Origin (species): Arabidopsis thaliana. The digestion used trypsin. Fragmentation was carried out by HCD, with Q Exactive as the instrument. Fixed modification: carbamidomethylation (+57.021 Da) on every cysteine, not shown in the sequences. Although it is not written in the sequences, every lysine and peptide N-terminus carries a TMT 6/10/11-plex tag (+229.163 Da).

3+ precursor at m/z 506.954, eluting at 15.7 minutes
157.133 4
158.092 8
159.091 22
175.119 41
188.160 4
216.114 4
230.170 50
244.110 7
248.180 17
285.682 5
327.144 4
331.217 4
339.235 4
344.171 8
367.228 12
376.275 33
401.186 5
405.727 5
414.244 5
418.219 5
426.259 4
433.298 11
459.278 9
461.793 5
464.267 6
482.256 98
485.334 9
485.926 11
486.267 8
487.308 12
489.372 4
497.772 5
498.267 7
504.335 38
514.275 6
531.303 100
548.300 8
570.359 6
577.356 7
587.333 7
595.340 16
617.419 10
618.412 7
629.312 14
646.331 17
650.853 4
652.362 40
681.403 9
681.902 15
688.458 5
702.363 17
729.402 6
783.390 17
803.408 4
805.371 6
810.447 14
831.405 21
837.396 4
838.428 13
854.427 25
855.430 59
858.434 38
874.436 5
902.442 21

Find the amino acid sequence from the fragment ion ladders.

Charge 3+ and m/z 506.954 put the neutral mass of the precursor at 1517.840 Da.

y ladder (C-terminus first), start = water + proton (19.018):
y1 376.275: +357.257 = K(+229.16)
y2 504.335: +128.060 = Q
y3 617.419: +113.084 = L/I
y4 688.458: +71.039 = A
MH+ minus the last y ion: 830.39 = an unread stretch

b series, reading in from the N-terminus, initial value a proton (1.007):
b1 331.217: +330.210 = T with the terminal +229.16
b2 459.278: +128.061 = Q
b3 587.333: +128.055 = Q
b4 702.363: +115.030 = D
b5 831.405: +129.042 = E
b6 902.442: +71.037 = A
From the end of the b ladder to the whole peptide (MH+, less water): 598.39 = an unread stretch

Assigned peptide TQQDEAIQK, theoretical mass 1517.846 Da. These steps cannot tell L from I.

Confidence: very strong, 99%
Annotation: 230.170 (tag ion), 331.217 (b1), 376.275 (y1), 459.278 (b2), 487.308 (y2-NH3), 504.335 (y2), 587.333 (b3), 617.419 (y3), 688.458 (y4), 702.363 (b4), 803.408 (a5), 831.405 (b5), 902.442 (b6)